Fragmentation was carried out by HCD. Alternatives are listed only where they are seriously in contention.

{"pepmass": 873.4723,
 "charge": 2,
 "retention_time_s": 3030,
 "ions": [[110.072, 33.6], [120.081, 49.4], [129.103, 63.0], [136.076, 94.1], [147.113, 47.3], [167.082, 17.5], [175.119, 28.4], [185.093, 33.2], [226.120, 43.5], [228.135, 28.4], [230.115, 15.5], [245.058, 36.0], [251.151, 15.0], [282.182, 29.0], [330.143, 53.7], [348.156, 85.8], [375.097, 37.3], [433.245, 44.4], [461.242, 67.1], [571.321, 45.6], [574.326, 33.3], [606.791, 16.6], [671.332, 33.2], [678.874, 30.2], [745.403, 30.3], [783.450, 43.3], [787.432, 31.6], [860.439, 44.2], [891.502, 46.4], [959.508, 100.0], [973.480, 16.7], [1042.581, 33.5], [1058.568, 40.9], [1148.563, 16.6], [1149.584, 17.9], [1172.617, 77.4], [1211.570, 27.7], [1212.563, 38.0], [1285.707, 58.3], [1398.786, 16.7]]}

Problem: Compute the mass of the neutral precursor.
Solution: Take the m/z, subtract 1.00728, multiply what remains by 2, and you get 1744.930 Da.

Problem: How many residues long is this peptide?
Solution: Its length is 15 residues.

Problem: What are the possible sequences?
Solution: PSYLLNVVDNEELIK
Chance of being right: 99%

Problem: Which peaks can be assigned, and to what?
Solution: y8 at 959.508, immonium Y at 136.076, b3 at 348.156, y10 at 1172.617, b4 at 461.242, y1-H2O at 129.103, y11 at 1285.707, b3-H2O at 330.143, y1 at 147.113, a4 at 433.245, y7 at 860.439, y9 at 1058.568, b5 at 574.326, b2 at 185.093, b7 at 787.432, y6 at 745.403, internal LN at 228.135, b2-H2O at 167.082, y12 at 1398.786

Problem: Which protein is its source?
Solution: Kelch-like protein 29 (KLHL29, Q96CT2), residues 530 to 544.